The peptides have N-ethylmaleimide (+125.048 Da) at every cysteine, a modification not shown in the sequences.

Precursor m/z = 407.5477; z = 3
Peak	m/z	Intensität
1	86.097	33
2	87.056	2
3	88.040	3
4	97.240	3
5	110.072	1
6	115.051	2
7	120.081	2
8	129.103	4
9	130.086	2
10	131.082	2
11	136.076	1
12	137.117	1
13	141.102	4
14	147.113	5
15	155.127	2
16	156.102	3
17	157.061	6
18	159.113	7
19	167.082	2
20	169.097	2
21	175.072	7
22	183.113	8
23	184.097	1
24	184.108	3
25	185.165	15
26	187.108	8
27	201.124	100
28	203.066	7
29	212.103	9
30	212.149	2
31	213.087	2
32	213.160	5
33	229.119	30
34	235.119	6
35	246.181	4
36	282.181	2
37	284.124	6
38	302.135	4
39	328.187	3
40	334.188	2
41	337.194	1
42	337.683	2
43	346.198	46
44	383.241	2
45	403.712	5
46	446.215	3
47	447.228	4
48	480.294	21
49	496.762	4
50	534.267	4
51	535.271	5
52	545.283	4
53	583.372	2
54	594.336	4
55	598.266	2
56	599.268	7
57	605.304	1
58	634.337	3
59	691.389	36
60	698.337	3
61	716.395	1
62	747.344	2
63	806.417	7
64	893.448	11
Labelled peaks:
y1+ 147.113
y2+ 246.181
y3+ 383.241
y4+ 480.294
y5+ 594.336
y6+ 691.389
y6++ 346.198
y7+ 806.417
y7++ 403.712
y8+ 893.448
y8++ 447.228
y9++ 496.762
b2+ 229.119
b3+ 328.187
y1-H2O+ 129.103
y1-NH3+ 130.086
y6-NH3++ 337.683
a1+ 88.040
a2+ 201.124
int. VS-CO 159.113
int. VS-H2O 169.097
int. SD-CO 175.072
int. PN-CO 184.108
int. LV-CO 185.165
int. VS 187.108
int. SD 203.066
int. PN 212.103
int. DP 213.087
int. LV 213.160
int. PH 235.119
int. VSD-H2O 284.124
int. VSD 302.135
int. PHV 334.188
int. PNPH 446.215
int. PNPHV 545.283
imm(L/I) 86.097
imm(N) 87.056
imm(H) 110.072
Best hit: DLVSDPNPHVK
How sure: near certain
PTMs: none
Theoretical neutral mass: 1219.6197 Da
Bond coverage: 9 of 10
Protein's organism: Drosophila melanogaster
Precursor neutral mass: 1219.621 Da
Order not fixed by the main ion series: D1-L2

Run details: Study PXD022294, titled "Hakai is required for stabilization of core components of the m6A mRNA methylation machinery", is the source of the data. Sample source (organism): Drosophila melanogaster. Experimental condition: strain: S2R+; material: cells; silac mix: Hakai knockdown (heavy) vs lacZ control knockdown (light), forward. Cleaved with trypsin. The peptide ions were fragmented by HCD; the mass spectrometer was Q Exactive Plus.